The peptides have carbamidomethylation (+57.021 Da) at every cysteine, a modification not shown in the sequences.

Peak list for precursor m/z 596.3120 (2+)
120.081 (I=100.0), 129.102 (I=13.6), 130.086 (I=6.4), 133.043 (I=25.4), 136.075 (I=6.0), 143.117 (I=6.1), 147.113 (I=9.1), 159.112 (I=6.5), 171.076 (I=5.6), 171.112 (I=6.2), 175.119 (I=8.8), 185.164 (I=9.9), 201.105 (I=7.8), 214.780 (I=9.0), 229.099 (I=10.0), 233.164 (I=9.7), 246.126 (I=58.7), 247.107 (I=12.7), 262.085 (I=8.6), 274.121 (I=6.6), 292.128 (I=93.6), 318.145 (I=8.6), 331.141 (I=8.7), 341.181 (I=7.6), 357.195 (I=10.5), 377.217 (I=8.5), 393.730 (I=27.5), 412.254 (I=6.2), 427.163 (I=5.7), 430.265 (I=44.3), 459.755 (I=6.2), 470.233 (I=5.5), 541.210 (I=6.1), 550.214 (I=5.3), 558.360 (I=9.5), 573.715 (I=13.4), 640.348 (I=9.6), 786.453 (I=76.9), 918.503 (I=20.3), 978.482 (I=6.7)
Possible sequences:
* CIPSQAQLFK (very low, 25%)
Identified fragments:
y1: 147.11
y8: 918.50
y8(2+): 459.76
b2: 274.12
y1-18: 129.10
y1-17: 130.09
a1: 133.04
a2: 246.13
immonium F: 120.08

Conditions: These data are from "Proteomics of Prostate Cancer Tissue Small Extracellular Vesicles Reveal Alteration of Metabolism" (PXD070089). Sample: Mus musculus. The study compares the proteome of small extracellular vesicles isolated from orthotopic prostate tumours in nude mice with those from normal prostate tissue, to find metabolic changes linked to prostate cancer. Tumours came from implanted luciferase-labelled prostate cancer cells, and tissues were harvested after four weeks. Conditions of this sample: material: prostate tissue small extracellular vesicles; extract: ultracentrifugation with iodixanol density cushion. Cleaved with trypsin. Spectra from Q Exactive HF, fragmentation method HCD.